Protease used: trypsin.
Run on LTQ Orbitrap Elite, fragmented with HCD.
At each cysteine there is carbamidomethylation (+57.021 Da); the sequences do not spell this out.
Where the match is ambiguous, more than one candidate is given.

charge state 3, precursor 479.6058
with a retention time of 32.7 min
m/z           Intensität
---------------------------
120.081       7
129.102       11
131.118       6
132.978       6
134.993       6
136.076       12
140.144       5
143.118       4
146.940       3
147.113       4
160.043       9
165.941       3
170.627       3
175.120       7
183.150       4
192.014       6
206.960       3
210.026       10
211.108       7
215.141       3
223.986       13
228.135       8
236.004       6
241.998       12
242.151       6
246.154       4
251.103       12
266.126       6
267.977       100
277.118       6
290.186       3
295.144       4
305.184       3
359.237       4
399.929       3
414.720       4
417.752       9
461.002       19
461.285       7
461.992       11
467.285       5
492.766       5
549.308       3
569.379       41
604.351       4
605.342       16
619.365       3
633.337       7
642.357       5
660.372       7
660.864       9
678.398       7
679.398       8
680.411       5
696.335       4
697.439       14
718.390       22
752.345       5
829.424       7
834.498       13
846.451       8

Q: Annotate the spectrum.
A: y1 175.120 | y2 246.154 | y5 569.379 | y6 697.439 | y7 834.498 | y7++ 417.752 | y8++ 467.285 | y10++ 605.342 | b2 228.135 | y6-NH3 680.411 | y11-H2O++ 660.372 | y11-NH3++ 660.864 | b2-NH3 211.108 | F immonium 120.081

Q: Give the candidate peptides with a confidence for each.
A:
#1 VQFEVHQPLIAR: 99%

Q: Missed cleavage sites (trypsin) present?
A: Zero missed sites.